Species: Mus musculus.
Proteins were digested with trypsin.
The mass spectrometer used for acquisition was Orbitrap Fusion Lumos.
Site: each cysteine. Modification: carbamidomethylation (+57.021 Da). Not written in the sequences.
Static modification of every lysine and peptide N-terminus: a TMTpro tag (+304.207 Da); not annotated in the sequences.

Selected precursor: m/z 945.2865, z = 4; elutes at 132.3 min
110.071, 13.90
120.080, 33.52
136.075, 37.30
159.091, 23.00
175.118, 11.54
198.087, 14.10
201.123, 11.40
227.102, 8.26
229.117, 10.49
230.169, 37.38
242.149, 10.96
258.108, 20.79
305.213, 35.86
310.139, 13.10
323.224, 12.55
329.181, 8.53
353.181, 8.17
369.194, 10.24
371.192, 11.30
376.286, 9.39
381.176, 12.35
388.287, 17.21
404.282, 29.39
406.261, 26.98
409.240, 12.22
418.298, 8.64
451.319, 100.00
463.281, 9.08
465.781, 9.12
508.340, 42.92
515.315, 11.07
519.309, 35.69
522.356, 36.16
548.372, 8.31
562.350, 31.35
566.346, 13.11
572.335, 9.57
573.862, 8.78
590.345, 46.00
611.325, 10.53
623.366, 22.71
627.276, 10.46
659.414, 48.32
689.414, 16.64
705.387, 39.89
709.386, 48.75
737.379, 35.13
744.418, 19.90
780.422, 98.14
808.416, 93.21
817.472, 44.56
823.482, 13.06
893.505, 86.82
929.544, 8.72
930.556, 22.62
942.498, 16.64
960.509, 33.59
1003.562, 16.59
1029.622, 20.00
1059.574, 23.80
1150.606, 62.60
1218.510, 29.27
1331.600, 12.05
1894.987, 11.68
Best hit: TPSVQLVQSWYIQSLQELLDFKDK (prob. 90%)
Calculated mass: 3777.1174 Da
Mass error: -0.1 ppm
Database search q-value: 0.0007
Source protein: [Pyruvate dehydrogenase (acetyl-transferring)] kinase isozyme 1, mitochondrial (Pdk1, Q8BFP9)
Position in protein: 104-127
Species: Mus musculus
Fragment matches: 451.319 (y1), 590.345 (b3), 817.472 (b5), 136.075 (imm(Y)), 305.213 (cleaved tag), 120.080 (imm(F)), 562.350 (a3), 406.261 (b1), 159.091 (imm(W)), 930.556 (b6), 1029.622 (b7), 689.414 (b4), 566.346 (y2), 371.192 (internal LQE), 572.335 (b3-H2O), 329.181 (internal IQS), 353.181 (internal LQE-H2O)